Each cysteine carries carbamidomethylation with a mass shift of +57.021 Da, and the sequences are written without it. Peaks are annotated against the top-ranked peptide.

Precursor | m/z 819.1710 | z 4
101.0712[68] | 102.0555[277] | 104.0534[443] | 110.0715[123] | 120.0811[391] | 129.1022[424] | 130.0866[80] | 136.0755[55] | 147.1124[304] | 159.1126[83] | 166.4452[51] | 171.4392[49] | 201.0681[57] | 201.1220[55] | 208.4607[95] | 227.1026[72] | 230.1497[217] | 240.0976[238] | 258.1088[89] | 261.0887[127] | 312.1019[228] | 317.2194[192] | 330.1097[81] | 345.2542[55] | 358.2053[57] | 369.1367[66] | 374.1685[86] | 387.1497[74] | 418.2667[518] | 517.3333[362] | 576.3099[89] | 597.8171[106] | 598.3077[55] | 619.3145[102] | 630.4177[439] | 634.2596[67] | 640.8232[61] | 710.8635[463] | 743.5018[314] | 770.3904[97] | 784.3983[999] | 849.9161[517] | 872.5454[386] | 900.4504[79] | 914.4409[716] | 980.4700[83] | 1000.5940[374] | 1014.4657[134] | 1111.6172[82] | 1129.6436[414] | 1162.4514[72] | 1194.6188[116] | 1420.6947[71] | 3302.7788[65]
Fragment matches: 784.3983 [b14^2], 914.4409 [b16^2], 418.2667 [y4], 849.9161 [b15^2], 710.8635 [b13^2], 104.0534 [imm(M)], 630.4177 [y6], 129.1022 [y1-18], 1129.6436 [y10], 120.0811 [imm(F)], 872.5454 [y8], 1000.5940 [y9], 517.3333 [y5], 743.5018 [y7], 147.1124 [y1], 102.0555 [imm(E)], 240.0976 [int. EQ-18], 230.1497 [b2], 317.2194 [y3], 1014.4657 [b18-18^2], 261.0887 [int. ME], 110.0715 [imm(H)], 1194.6188 [b11], 597.8171 [b11^2], 619.3145 [int. PIHAEA], 258.1088 [int. EQ], 576.3099 [b5], 374.1685 [int. PEF], 159.1126 [y3^2], 130.0866 [y1-17], 387.1497 [int. EQE], 227.1026 [int. PE], 101.0712 [imm(Q)], 358.2053 [b3], 201.1220 [y4-17^2]
Assignment: TKQFAPIHAEAPEFMEMSVEQEILVTGIK
Confidence: 0.99
Explained intensity: 87%
Species: Homo sapiens
Precursor neutral mass: 3272.655 Da
Residues whose order the peaks leave open: T1-K2, F4-A5, P6-A11, P12-E13, M17-V19, G27-I28

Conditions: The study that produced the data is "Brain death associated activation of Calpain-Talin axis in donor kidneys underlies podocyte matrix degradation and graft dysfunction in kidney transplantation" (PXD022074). The sample analysed here came from Homo sapiens. Sample details: run type: fraction series; material: kidney cortex biopsy, pooled; fraction: gel slice 13. Peptides were generated by digestion with trypsin. The instrument was Q Exactive HF.